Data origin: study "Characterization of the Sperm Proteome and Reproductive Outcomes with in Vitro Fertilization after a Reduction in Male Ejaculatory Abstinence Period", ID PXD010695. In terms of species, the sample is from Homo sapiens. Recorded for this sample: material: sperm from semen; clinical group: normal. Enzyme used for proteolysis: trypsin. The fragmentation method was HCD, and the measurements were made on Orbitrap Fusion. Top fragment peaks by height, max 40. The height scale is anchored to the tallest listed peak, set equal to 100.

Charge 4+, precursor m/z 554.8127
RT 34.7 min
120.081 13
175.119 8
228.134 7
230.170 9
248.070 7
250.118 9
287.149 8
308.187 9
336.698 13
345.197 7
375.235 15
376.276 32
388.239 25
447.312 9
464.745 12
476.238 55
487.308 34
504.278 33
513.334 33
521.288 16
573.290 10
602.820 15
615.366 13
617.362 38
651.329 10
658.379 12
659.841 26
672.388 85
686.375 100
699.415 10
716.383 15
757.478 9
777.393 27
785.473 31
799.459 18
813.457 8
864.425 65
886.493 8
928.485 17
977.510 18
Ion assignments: tag ion 230.17, y1 376.28, b2 388.24, b3 487.31, y2 513.33, b4 615.37, b5 672.39, y3 699.42, a6 757.48, b6 785.47, y4 813.46
Matches:
1. (tmt)-SAVQGLLNYINNWHK(tmt) at M+1 - 0.90
Modifications: a TMT 6/10/11-plex tag on the N-terminus and a TMT 6/10/11-plex tag on K15
Formula: C96[13C]8H161N25[15N]2O26
Monoisotopic mass: 2214.2315 Da
Bond coverage: 9 of 14
Measured neutral mass: 2215.222 Da (M+1 peak)
Stretches of unproven order: S1-A2, L7-N11
Probable co-eluting peptide: (tmt)-DMPLLSC(cam)LESLR/3 at m/z 554.96, with y1 175.12, y3 375.24, b2 476.24, y4 504.28, b3 573.29, y5 617.36, b4 686.38, y6 777.39, b5 799.46, y7 864.43, b6 886.49, y8 977.51